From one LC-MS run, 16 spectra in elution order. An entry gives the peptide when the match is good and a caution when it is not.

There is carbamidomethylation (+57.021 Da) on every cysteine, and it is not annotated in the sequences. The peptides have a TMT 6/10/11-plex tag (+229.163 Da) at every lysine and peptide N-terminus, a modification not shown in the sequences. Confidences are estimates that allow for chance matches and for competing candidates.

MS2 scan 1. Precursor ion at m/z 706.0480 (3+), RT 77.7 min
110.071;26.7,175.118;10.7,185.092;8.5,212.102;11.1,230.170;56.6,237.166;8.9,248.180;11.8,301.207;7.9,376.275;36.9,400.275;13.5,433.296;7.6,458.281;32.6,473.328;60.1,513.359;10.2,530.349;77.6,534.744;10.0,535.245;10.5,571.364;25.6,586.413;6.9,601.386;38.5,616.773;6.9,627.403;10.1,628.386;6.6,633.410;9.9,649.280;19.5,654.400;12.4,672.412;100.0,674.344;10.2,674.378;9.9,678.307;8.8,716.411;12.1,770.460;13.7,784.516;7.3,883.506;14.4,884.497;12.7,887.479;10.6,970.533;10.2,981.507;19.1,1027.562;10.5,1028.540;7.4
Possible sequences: {"LDITPNSGTTGNN[+0.9840]AGPK": "almost certain"}
Modified residues: deamidation on N13; Share of listed intensity explained: 67%; Organism: Felis catus; Order not fixed by the main ion series: L1-D2, G11-N12
Fragment ions: 212.102: PN internal; 230.170: intact tag; 237.166: y2^2; 376.275: y1; 458.281: b2; 473.328: y2; 530.349: y3; 571.364: b3; 601.386: y4; 654.400: b4-H2O; 672.412: b4; 674.344: y12^2; 716.411: y5; 883.506: b6; 887.479: y7; 970.533: b7; 1027.562: b8

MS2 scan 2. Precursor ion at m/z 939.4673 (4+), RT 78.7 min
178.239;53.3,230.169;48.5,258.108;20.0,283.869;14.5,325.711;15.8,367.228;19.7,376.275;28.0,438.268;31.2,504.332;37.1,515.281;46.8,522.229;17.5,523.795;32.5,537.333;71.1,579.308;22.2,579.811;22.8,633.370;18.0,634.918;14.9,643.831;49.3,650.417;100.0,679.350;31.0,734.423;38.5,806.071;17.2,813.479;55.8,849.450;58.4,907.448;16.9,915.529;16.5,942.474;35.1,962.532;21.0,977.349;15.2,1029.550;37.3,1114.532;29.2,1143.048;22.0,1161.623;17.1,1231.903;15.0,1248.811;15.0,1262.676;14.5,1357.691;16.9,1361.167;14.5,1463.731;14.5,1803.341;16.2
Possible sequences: {"HAVIYTDQEALGN[+0.9840]ETPDAHEATAQIDTEQK": "highly likely"}
Modified residues: deamidation on N13; Share of listed intensity explained: 72%; Organism: Felis catus; Order not fixed by the main ion series: T6-D7, L11-G12, N13-A21, A23-Q24
Fragment ions: 230.169: intact tag; 258.108: QE internal; 325.711: b4^2; 367.228: b1; 376.275: y1; 438.268: b2; 504.332: y2; 515.281: b7^2; 537.333: b3; 579.308: b8^2; 579.811: b8^2 iso1; 633.370: y3; 643.831: b9^2; 650.417: b4; 679.350: b10^2; 734.423: y4; 813.479: b5; 849.450: y5; 962.532: y6; 1029.550: b7; 1114.532: y18^2; 1161.623: y8; 1262.676: y9; 1357.691: b10

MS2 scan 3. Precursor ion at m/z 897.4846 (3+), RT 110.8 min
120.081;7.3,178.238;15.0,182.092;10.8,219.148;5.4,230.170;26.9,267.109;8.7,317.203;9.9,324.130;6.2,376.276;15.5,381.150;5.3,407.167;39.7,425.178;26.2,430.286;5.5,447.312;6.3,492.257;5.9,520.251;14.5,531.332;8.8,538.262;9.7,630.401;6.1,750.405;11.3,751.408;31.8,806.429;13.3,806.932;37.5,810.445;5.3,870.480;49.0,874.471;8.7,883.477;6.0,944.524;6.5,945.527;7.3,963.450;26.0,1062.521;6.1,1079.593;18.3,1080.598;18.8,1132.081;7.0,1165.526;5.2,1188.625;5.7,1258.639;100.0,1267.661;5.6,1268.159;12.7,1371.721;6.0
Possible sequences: {"SITVAQDEGIRPN[+0.9840]TTMEGLAK": "highly likely"}
Modified residues: deamidation on N13; Share of listed intensity explained: 23%; Organism: Felis catus; Order not fixed by the main ion series: A5-D7, E8-N13, T14-L19
Fragment ions: 230.170: intact tag; 317.203: b1; 376.276: y1; 430.286: b2; 447.312: y2; 531.332: b3; 630.401: b4; 806.429: b13^2; 944.524: b7; 945.527: b7 iso1; 1079.593: y8; 1080.598: y8 iso1

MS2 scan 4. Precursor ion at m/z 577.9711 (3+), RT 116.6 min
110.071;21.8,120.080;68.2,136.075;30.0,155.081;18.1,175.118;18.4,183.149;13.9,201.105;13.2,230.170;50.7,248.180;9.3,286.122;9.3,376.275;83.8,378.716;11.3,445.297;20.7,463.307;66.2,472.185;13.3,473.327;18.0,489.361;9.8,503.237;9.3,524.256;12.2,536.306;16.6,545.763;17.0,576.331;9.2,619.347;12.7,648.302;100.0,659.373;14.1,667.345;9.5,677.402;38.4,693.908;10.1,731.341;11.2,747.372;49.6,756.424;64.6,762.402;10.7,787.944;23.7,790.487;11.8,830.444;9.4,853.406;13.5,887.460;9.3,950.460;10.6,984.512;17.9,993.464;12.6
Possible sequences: {"SDTDVPMPLIEER selected as M+1": "highly likely"}
Modified residues: only the fixed ones; Share of listed intensity explained: 35%; Organism: Felis catus; Order not fixed by the main ion series: S1-D4, L9-E12
Fragment ions: 175.118: y1; 230.170: intact tag; 378.716: y6^2; 648.302: b4; 659.373: y5; 747.372: b5; 756.424: y6; 887.460: y7; 984.512: y8

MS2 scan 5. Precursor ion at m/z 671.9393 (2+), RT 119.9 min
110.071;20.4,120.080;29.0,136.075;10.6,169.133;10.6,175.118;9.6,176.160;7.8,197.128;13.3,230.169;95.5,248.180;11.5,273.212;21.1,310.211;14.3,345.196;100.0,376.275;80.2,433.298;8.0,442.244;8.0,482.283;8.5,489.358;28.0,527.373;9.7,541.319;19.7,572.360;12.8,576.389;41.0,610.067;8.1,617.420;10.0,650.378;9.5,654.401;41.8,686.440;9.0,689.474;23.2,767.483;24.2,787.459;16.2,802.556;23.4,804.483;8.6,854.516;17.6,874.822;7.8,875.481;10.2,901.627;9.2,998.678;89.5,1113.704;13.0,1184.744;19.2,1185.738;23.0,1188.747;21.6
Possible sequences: {"DPVLISLK": "almost certain"}
Modified residues: only the fixed ones; Share of listed intensity explained: 68%; Order not fixed by the main ion series: none
Fragment ions: 169.133: PV-CO internal; 197.128: PV internal; 230.169: intact tag; 310.211: PVL internal; 345.196: b1; 376.275: y1; 442.244: b2; 489.358: y2; 541.319: b3; 576.389: y3; 654.401: b4; 689.474: y4; 767.483: b5; 802.556: y5; 854.516: b6; 901.627: y6; 998.678: y7

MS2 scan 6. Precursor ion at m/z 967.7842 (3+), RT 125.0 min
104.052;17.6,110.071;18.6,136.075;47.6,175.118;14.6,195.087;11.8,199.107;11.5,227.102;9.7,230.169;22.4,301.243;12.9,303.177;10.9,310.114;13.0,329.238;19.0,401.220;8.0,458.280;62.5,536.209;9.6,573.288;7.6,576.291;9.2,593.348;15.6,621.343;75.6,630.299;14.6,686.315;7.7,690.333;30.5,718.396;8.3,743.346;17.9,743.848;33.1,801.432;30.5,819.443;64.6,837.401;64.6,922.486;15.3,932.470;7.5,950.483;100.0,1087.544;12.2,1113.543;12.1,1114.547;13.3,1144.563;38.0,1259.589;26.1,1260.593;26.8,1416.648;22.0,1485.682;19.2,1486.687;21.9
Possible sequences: {"VEYPTMYSTDPEN[+0.9840]GHLFNCIQR": "about even"}
Fragment ions: 104.052: immonium M; 110.071: immonium H; 136.075: immonium Y; 175.118: y1; 195.087: GH internal; 199.107: PT internal; 227.102: PE internal; 230.169: intact tag; 301.243: a1; 303.177: y2; 310.114: N[+0.9840]GH internal; 329.238: b1; 458.280: b2; 536.209: PEN[+0.9840]GH internal; 576.291: y4; 593.348: a3; 621.343: b3; 630.299: y10^2; 690.333: y5; 718.396: b4; 743.346: y12^2; 801.432: b5-H2O; 819.443: b5; 837.401: y6; 922.486: a6; 932.470: b6-H2O; 950.483: b6; 1087.544: y8; 1113.543: b7; 1114.547: b7 iso1; 1144.563: y9; 1259.589: y10; 1260.593: y10 iso1; 1416.648: b10; 1485.682: y12; 1486.687: y12 iso1

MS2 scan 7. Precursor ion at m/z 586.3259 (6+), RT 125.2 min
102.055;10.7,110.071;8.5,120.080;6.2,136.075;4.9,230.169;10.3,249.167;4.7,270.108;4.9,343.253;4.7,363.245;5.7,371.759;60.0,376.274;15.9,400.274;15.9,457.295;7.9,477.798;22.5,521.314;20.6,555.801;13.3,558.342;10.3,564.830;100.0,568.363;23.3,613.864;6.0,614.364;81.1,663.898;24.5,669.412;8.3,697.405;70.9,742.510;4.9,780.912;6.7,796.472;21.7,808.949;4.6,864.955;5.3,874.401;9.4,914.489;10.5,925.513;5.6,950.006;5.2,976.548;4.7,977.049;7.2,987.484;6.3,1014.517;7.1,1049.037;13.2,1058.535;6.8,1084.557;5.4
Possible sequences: {"IGPAEVENALAEHPAVAESAVVSSPDPIRK selected as M+1": "almost certain"}
Modified residues: only the fixed ones; Share of listed intensity explained: 86%; Organism: Felis catus; Order not fixed by the main ion series: P3-A4, N8-H13, P14-A15, E18-A20, P25-D26, P27-R29
Fragment ions: 102.055: immonium E; 110.071: immonium H; 230.169: intact tag; 343.253: b1; 363.245: y4-NH3^2; 371.759: y4^2; 376.274: y1; 400.274: b2; 477.798: y6^2; 521.314: y7^2; 564.830: y8^2; 568.363: b4; 614.364: y9^2; 663.898: y10^2; 669.412: a5; 697.405: b5; 742.510: y4; 780.912: b13^2; 796.472: b6; 864.955: b15^2; 914.489: b16^2; 925.513: b7; 950.006: b17^2; 976.548: y17^2; 977.049: y17^2 iso1; 1049.037: b19-H2O^2; 1084.557: b20-H2O^2

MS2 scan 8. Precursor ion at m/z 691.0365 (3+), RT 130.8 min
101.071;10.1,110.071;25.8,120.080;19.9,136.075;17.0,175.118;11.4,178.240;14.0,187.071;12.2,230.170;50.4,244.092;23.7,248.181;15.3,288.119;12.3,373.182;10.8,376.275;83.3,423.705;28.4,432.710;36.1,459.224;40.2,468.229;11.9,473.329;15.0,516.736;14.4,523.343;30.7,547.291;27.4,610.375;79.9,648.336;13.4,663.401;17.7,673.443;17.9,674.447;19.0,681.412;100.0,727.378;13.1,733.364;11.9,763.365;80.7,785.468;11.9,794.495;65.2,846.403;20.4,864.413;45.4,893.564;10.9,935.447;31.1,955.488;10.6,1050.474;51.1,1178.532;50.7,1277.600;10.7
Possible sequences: {"TTDTDTADQVIASFK": "almost certain"}
Modified residues: only the fixed ones; Share of listed intensity explained: 72%; Organism: Felis catus; Order not fixed by the main ion series: T1-D3
Fragment ions: 101.071: immonium Q; 120.080: immonium F; 187.071: AD internal; 230.170: intact tag; 244.092: DQ internal; 288.119: DTA internal; 376.275: y1; 523.343: y2; 547.291: b3; 610.375: y3; 648.336: b4; 663.401: y4-H2O; 681.412: y4; 763.365: b5; 794.495: y5; 846.403: b6-H2O; 864.413: b6; 893.564: y6; 935.447: b7; 1050.474: b8; 1178.532: b9; 1277.600: b10

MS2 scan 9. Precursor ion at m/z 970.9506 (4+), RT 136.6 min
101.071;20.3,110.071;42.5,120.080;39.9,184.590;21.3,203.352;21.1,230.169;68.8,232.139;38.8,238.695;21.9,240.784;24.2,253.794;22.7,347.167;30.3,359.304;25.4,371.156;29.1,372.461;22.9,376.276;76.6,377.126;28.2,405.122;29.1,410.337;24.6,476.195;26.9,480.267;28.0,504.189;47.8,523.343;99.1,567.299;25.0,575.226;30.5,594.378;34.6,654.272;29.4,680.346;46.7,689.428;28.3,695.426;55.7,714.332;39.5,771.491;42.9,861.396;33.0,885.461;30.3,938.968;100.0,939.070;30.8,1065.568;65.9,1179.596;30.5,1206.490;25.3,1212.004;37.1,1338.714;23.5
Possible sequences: {"YSSM[+15.9949]FDDDTVTEYIYHCNVQTPSGETAFK selected as M+1": "highly likely"}
Modified residues: oxidation on M4; Share of listed intensity explained: 46%; Organism: Felis catus; Order not fixed by the main ion series: Y1-S2, T9-T21, P22-E25
Fragment ions: 101.071: immonium Q; 110.071: immonium H; 120.080: immonium F; 230.169: intact tag; 371.156: PSGE internal; 376.276: y1; 480.267: b2; 523.343: y2; 567.299: b3; 594.378: y3; 695.426: y4; 714.332: b4; 861.396: b5; 1065.568: y8; 1206.490: b8

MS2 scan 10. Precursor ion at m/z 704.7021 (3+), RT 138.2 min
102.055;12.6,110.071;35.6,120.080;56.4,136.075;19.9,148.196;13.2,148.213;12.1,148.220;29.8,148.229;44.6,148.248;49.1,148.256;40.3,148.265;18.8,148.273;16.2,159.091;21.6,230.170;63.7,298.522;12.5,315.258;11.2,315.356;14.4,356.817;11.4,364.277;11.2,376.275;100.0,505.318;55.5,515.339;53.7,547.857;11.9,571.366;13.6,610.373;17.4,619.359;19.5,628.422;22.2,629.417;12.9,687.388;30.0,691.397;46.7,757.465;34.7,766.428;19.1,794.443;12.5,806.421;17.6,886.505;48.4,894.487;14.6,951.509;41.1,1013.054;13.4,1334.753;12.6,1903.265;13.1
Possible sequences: {"SVVIEEFN[+0.9840]GTDWEK": "highly likely"}
Modified residues: deamidation on N8; Share of listed intensity explained: 48%; Organism: Felis catus; Order not fixed by the main ion series: S1-V3, F7-T10
Fragment ions: 102.055: immonium E; 120.080: immonium F; 159.091: immonium W; 230.170: intact tag; 376.275: y1; 505.318: y2; 515.339: b3; 628.422: b4; 691.397: y3; 757.465: b5; 806.421: y4; 886.505: b6

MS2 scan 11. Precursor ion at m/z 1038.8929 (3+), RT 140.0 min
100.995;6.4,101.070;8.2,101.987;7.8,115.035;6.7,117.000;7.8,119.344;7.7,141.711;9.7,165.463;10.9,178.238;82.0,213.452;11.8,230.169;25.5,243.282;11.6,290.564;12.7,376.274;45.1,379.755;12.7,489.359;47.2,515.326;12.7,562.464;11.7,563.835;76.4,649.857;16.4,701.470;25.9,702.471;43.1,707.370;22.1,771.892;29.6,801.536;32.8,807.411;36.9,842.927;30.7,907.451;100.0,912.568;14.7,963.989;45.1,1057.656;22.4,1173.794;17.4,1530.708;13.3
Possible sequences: {"KNPGVGN[+0.9840]GDDEAAELMQQVNVLK": "highly likely"}
Modified residues: deamidation on N7; Share of listed intensity explained: 72%; Organism: Felis catus; Order not fixed by the main ion series: K1-N2, P3-N7, G8-D9, N20-V21
Fragment ions: 101.070: immonium Q; 230.169: intact tag; 376.274: y1; 489.359: y2; 563.835: b7^2; 649.857: b9^2; 701.470: b2; 702.471: y4; 707.370: b10^2; 771.892: b11^2; 801.536: y5; 807.411: b12^2; 842.927: b13^2; 907.451: b14^2; 912.568: y6-NH3; 963.989: b15^2; 1057.656: y7

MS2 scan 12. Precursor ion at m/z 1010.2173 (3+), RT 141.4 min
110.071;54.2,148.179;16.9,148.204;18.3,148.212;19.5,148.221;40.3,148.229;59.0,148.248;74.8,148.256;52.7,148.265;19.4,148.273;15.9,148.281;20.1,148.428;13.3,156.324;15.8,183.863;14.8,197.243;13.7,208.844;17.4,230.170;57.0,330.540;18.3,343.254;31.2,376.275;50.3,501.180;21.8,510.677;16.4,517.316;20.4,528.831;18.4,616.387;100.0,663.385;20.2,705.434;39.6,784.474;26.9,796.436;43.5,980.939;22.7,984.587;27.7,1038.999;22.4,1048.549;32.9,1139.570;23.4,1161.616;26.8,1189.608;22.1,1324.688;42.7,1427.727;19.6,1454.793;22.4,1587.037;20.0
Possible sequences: {"ISSVPAISNNLEHLYLNNN[+0.9840]SIEK": "more likely than not", "ISSVPAISNNLEHLYLNN[+0.9840]NSIEK": "less likely", "ISSVPAISNNLEHLYLN[+0.9840]NNSIEK": "less likely"}
Same sequence; the site is what is uncertain.
Organism: Felis catus
Fragment ions, taking the likeliest candidate: 110.071: immonium H; 230.170: intact tag; 343.254: b1; 376.275: y1; 517.316: b3; 616.387: b4; 705.434: y4; 784.474: b6; 796.436: b13^2; 984.587: b8; 1048.549: y7; 1161.616: y8; 1324.688: y9; 1454.793: b12

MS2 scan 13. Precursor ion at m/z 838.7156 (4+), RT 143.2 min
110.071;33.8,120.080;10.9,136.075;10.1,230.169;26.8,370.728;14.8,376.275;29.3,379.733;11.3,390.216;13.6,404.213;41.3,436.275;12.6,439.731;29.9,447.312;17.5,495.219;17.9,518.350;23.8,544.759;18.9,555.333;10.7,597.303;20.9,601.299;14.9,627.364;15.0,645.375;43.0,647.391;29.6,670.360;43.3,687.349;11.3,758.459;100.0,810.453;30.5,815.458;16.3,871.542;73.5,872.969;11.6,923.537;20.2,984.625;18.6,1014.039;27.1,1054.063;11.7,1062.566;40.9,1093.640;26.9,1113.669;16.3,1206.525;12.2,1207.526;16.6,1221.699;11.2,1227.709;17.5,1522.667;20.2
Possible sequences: {"GTVGTLLLENPPGQN[+0.9840]GLTHQGLLYEAAK selected as M+1": "highly likely"}
Modified residues: deamidation on N15; Share of listed intensity explained: 68%; Organism: Felis catus; Order not fixed by the main ion series: G1-T5, P12-Q14, G16-H19, G21-L22
Fragment ions: 110.071: immonium H; 136.075: immonium Y; 230.169: intact tag; 376.275: y1; 447.312: y2; 495.219: PPGQN[+0.9840] internal; 518.350: y3; 627.364: b5-H2O; 645.375: b5; 647.391: y4; 758.459: b6; 810.453: y5; 815.458: y13^2; 871.542: b7; 872.969: y14^2; 923.537: y6; 984.625: b8; 1014.039: y17^2; 1062.566: y18^2; 1093.640: y8; 1113.669: b9; 1221.699: y9; 1227.709: b10

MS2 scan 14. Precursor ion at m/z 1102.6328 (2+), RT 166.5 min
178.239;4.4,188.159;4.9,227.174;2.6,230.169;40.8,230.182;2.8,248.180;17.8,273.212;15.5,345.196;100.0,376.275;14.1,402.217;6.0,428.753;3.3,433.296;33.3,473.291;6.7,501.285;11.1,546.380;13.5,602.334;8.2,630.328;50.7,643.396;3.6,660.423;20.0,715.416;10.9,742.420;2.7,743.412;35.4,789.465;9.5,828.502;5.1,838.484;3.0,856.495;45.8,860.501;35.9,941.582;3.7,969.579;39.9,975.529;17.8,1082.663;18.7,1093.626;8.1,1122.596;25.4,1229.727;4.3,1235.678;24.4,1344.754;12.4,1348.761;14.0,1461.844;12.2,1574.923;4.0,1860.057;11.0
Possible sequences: {"N[+0.9840]GVEILLLFDAENLGK": "almost certain"}
Modified residues: deamidation on N1; Share of listed intensity explained: 93%; Organism: Felis catus; Order not fixed by the main ion series: none
Fragment ions: 227.174: IL internal; 230.169: intact tag; 345.196: b1; 376.275: y1; 402.217: b2; 433.296: y2; 473.291: a3; 501.285: b3; 546.380: y3; 602.334: a4; 630.328: b4; 643.396: y4-NH3; 660.423: y4; 715.416: a5; 743.412: b5; 789.465: y5; 828.502: a6; 838.484: b6-H2O; 856.495: b6; 860.501: y6; 941.582: a7; 969.579: b7; 975.529: y7; 1082.663: b8; 1093.626: parent-H2O^2; 1122.596: y8; 1229.727: b9; 1235.678: y9; 1344.754: b10; 1348.761: y10; 1461.844: y11; 1574.923: y12; 1860.057: y15

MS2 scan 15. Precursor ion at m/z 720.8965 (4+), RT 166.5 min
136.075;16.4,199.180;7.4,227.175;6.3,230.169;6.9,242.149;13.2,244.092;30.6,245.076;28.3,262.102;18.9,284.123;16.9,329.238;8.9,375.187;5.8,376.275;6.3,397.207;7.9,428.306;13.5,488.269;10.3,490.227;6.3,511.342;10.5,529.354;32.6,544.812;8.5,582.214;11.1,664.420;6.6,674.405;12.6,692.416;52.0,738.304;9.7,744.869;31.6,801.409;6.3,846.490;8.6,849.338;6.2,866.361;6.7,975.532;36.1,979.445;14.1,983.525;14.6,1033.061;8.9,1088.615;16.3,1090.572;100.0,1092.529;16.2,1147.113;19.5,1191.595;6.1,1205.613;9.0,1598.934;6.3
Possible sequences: {"VVTYPGELLLQGVHDDVDIVLLQD selected as M+1": "almost certain"}
Modified residues: only the fixed ones; Share of listed intensity explained: 79%; Organism: Felis catus; Order not fixed by the main ion series: P5-G6, L9-V13, H14-D16, Q23-D24
Fragment ions: 136.075: immonium Y; 199.180: LL-CO internal; 227.175: LL internal; 230.169: intact tag; 242.149: LQ internal; 244.092: y2-H2O; 245.076: y2-NH3; 262.102: y2; 284.123: PGE internal; 329.238: b1; 375.187: y3; 397.207: PGEL internal; 428.306: b2; 488.269: y4; 511.342: b3-H2O; 529.354: b3; 664.420: a4; 674.405: b4-H2O; 692.416: b4; 846.490: b6; 975.532: b7; 983.525: b16^2; 1033.061: b17^2; 1088.615: b8; 1090.572: b18^2; 1147.113: b19^2; 1598.934: b13

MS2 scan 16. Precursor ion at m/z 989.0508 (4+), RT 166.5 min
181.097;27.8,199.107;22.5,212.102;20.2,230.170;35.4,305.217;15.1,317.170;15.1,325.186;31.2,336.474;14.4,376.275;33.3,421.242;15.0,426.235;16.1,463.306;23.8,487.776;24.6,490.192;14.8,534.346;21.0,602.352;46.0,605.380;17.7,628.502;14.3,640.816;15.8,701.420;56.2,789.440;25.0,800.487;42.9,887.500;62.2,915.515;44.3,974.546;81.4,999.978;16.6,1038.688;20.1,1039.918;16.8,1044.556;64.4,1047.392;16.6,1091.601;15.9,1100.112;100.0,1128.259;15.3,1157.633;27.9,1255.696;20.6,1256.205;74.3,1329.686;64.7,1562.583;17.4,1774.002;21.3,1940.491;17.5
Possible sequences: {"MIQVVDEIDGIPTLPNLTPLFITIDPERDTK selected as M+1": "highly likely"}
Modified residues: only the fixed ones; Share of listed intensity explained: 75%; Organism: Felis catus; Order not fixed by the main ion series: M1-Q3, D9-G10, P12-L14, P15-T18, P19-D25, P26-T30
Fragment ions: 181.097: PT-H2O internal; 199.107: PT internal; 212.102: PN internal; 230.170: intact tag; 325.186: LPN internal; 376.275: y1; 426.235: TLPN internal; 487.776: y6^2; 602.352: b3; 701.420: b4; 800.487: b5; 887.500: y13^2; 915.515: b6; 974.546: y6; 1044.556: b7; 1091.601: y17-NH3^2; 1100.112: y17^2; 1157.633: b8; 1255.696: y20^2; 1256.205: y20^2 iso1; 1329.686: b10; 1774.002: y13

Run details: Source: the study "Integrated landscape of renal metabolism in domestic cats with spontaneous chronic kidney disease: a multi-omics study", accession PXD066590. The sample was obtained from Felis catus. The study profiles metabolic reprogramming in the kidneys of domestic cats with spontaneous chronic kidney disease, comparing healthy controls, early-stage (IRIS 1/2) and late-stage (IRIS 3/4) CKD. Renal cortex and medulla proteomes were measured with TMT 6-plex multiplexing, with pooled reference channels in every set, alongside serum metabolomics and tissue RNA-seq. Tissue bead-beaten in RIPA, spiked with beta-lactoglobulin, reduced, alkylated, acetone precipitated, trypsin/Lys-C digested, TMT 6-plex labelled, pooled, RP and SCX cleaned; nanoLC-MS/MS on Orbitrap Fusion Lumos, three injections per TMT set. The sample: material: kidney cortex. Enzyme: trypsin. Spectra from Orbitrap Fusion Lumos.